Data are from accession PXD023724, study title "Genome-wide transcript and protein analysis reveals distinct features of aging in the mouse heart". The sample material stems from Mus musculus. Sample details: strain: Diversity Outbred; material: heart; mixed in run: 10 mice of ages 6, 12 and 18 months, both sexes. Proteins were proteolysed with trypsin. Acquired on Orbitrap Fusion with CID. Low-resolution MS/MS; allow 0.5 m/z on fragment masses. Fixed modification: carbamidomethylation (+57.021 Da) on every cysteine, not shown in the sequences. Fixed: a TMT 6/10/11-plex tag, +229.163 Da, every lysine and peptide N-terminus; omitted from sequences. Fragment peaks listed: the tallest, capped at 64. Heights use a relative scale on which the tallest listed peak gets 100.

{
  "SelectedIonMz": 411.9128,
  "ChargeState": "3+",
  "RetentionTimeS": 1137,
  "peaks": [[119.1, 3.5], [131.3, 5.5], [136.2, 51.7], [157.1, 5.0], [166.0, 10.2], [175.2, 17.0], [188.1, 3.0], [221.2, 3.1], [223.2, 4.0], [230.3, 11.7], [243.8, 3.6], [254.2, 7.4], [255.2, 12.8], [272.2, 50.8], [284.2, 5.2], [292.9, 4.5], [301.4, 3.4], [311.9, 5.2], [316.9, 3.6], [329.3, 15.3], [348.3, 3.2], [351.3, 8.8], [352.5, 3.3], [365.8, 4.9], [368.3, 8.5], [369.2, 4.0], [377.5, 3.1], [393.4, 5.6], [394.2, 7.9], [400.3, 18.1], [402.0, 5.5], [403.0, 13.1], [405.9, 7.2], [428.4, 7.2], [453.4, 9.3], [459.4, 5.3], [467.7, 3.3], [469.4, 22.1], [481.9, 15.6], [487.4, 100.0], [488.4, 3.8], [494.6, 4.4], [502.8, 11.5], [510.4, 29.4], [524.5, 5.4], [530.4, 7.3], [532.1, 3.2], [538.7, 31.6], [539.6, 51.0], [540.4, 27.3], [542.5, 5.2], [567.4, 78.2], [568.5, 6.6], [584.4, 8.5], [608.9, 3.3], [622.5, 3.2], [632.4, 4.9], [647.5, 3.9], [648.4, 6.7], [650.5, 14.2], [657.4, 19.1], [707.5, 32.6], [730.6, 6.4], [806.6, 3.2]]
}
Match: VASYGVRPR, 0.99
PTMs: only the fixed ones | Chemical formula: C52[13C]4H93N16[15N]O14 | Monoisotopic mass: 1232.7192 Da | Precursor mass error: -2.2 ppm | Bond coverage: 8 of 8
Fragment annotation: 487.4 b3; 567.4 y5-NH3; 136.2 imm Y; 272.2 y2; 707.5 b5; 510.4 y4-NH3; 469.4 b3-H2O; 400.3 b2; 175.2 y1; 481.9 b7++; 329.3 b1; 650.5 b4; 255.2 y2-NH3; 453.4 y8++; 584.4 y5; 254.2 y2-H2O; 530.4 b8++; 428.4 y3; 568.5 y5-NH3 13C; 459.4 a3; 632.4 b4-H2O; 292.9 y5++; 488.4 b3 13C; 301.4 a1; 806.6 b6